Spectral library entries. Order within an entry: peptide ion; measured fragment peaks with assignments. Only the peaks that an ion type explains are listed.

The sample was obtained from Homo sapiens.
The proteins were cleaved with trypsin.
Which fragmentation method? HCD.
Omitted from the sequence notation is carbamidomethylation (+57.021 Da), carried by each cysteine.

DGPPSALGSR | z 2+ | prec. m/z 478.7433
m=70.066 h=100.0 = Imm-P
m=86.097 h=49.7 = Imm-L/I
m=88.040 h=7.7 = a1
m=112.088 h=10.1 = Imm-R-NH3
m=158.094 h=4.2 = y1-NH3
m=175.120 h=24.1 = y1
m=242.151 h=6.2 = int(ALG)
m=270.109 h=5.1 = b3
m=319.173 h=5.1 = y3
m=344.194 h=12.4 = y7++
m=392.720 h=39.0 = y8++
m=432.262 h=5.5 = y4
m=503.296 h=4.6 = y5
m=590.327 h=11.0 = y6
m=687.380 h=35.8 = y7
Conf.: 0.99

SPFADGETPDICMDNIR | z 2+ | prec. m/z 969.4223
m=157.098 h=24.0 = a2
m=175.119 h=14.1 = y1
m=185.093 h=26.7 = b2
m=213.087 h=3.4 = int(PD)
m=217.134 h=10.0 = int(PF-CO)
m=219.114 h=3.7 = int(FA)
m=245.129 h=10.8 = int(PF)
m=288.203 h=4.5 = y2
m=314.151 h=16.5 = b3-H2O
m=316.166 h=10.3 = int(PFA)
m=332.161 h=32.7 = b3
m=334.139 h=4.4 = int(FAD)
m=375.204 h=5.9 = a4
m=402.247 h=24.3 = y3
m=403.199 h=18.6 = b4
m=431.193 h=18.9 = int(PFAD)
m=500.216 h=4.7 = b5-H2O
m=517.278 h=5.3 = y4
m=518.224 h=20.1 = b5
m=557.234 h=4.0 = b6-H2O
m=567.261 h=3.2 = y9++
m=575.249 h=5.0 = b6
m=617.262 h=4.2 = int(PFADGE)
m=676.295 h=4.4 = a7
m=686.274 h=6.9 = b7-H2O
m=704.290 h=10.4 = b7
m=787.323 h=7.2 = b8-H2O
m=805.336 h=9.7 = b8
m=808.346 h=22.4 = y6
m=921.430 h=31.7 = y7
m=925.906 h=2.9 = y16++
m=960.419 h=4.7 = parent-H2O++
m=1036.451 h=7.9 = y8
m=1116.477 h=3.6 = y9-NH3
m=1133.510 h=100.0 = y9
m=1234.560 h=38.4 = y10
m=1363.601 h=9.4 = y11
m=1420.623 h=33.9 = y12
m=1518.622 h=3.0 = y13-NH3
m=1535.655 h=24.8 = y13
m=1606.690 h=16.9 = y14
m=1753.765 h=6.0 = y15
Conf.: 0.99